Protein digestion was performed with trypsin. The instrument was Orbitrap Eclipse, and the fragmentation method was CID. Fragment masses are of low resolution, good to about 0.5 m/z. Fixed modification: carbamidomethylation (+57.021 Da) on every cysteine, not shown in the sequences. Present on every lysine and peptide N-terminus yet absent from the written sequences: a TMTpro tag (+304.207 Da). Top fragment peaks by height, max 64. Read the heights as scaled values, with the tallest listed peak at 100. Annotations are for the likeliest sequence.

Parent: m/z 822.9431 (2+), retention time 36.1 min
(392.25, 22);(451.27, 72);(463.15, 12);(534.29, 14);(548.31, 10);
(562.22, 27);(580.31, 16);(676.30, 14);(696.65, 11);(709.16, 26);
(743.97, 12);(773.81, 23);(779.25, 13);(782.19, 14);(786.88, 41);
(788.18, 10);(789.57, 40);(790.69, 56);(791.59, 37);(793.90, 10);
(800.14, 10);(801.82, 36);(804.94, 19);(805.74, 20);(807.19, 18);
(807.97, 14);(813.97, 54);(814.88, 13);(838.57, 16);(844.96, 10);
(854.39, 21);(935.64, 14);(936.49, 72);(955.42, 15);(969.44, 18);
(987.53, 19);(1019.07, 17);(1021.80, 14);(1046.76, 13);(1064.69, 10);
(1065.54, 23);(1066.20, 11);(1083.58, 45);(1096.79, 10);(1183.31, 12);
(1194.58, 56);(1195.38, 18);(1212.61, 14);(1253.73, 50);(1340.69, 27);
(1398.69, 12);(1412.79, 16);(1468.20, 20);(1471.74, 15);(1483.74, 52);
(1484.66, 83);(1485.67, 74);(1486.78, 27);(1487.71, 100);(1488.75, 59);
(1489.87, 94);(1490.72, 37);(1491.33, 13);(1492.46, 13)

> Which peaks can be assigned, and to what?
451.27  y1
580.31  y2
838.57  y4
969.44  y5
1083.58  y6
1253.73  y8
392.25  b1
463.15  b2
562.22  b3
676.30  b4
936.49  b6
1065.54  b7
1194.58  b8
534.29  a3
813.97  precursor-H2O²⁺
1195.38  b8+i

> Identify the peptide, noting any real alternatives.
SAVNMEEEK [very high, 99%]

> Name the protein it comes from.
Alpha-mannosidase 2 (Man2a1, P27046), residues 989 to 997.